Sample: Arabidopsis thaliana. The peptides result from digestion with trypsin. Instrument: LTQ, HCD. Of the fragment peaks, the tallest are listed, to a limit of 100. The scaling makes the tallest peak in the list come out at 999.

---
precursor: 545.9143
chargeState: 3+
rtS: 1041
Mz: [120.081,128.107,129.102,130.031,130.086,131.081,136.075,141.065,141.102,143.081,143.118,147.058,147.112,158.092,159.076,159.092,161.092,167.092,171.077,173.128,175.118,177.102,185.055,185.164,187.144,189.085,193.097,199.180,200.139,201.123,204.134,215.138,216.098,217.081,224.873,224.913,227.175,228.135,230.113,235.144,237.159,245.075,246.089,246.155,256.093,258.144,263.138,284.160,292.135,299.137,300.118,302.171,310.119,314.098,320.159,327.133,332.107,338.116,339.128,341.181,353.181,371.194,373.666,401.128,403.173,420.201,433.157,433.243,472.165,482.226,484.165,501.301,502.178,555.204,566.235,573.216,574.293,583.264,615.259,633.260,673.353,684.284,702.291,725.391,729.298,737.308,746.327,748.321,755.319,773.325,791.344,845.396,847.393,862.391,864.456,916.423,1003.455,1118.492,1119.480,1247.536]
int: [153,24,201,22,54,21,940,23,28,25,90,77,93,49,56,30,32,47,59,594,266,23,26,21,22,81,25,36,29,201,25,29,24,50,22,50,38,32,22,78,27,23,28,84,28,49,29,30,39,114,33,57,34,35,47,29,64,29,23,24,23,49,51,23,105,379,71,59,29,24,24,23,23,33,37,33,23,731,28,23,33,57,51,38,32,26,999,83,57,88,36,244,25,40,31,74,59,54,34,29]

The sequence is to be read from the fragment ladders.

For the precursor at m/z 545.9143 in charge state 3+, the neutral mass is 1634.721 Da.

y ladder as read from the C-terminus, with water plus a proton (19.018) as the base:
y1 175.118: +156.100 = R
y2 246.155: +71.037 = A
y? 420.201: +174.046 = maybe S + S
y? 583.264: +163.063 = Y
y? 746.327: +163.063 = Y
y? 845.396: +99.069 = V
y? 916.423: +71.027 = A
y? 1003.455: +87.032 = S
y? 1118.492: +115.037 = D
y? 1247.536: +129.044 = E
Step from the final y ion to the whole peptide (MH+): 388.19 = an unassigned stretch

The b ladder begins at 1.007 (a proton) and is read from the N-terminus:
b2 201.123: +200.116 = perhaps L/I + S, or T + V (order unknown)
b3 302.171: +101.048 = T
b? 791.344: +489.173 = an unassigned stretch

The complement of y 1247.536 lies 87.03 from b 302.171: S

Partial sequence: <200.116>TSEDSAVYY<174.046>AR.

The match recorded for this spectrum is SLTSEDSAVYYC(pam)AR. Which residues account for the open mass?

200.116 = SL (calculated 200.116)
174.046 = C(pam) (calculated 174.046)
Total: 1634.725 Da calculated, 1634.721 Da from the precursor.

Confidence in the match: probable, 90%
Peaks accounted for:
131.08 int(SA-CO)
136.08 imm(Y)
141.07 int(SA-H2O)
158.09 y1-NH3
159.08 int(SA)
161.09 int(TS-CO)
171.08 int(TS-H2O)
173.13 a2
175.12 y1
187.14 int(LT-CO)
189.09 int(TS)
201.12 b2
215.14 int(LT)
217.08 int(SE)
235.14 int(VY-CO)
245.08 int(ED)
246.09 int(C(pam)A)
246.16 y2
258.14 int(SAV)
263.14 int(VY)
284.16 b3-H2O
292.14 y4²⁺
299.14 int(YY-CO)
302.17 b3
310.12 int(YC(pam)-CO)
314.10 int(SED-H2O)
327.13 int(YY)
332.11 int(SED)
338.12 int(YC(pam))
371.19 b4-H2O
373.67 y5²⁺
403.17 y3-NH3
420.20 y3
433.16 int(TSED)
566.24 y4-NH3
583.26 y4
615.26 b6-H2O
702.29 b7-H2O
729.30 y5-NH3
746.33 y5
773.33 b8-H2O
791.34 b8
845.40 y6
916.42 y7
1003.46 y8
1118.49 y9
1247.54 y10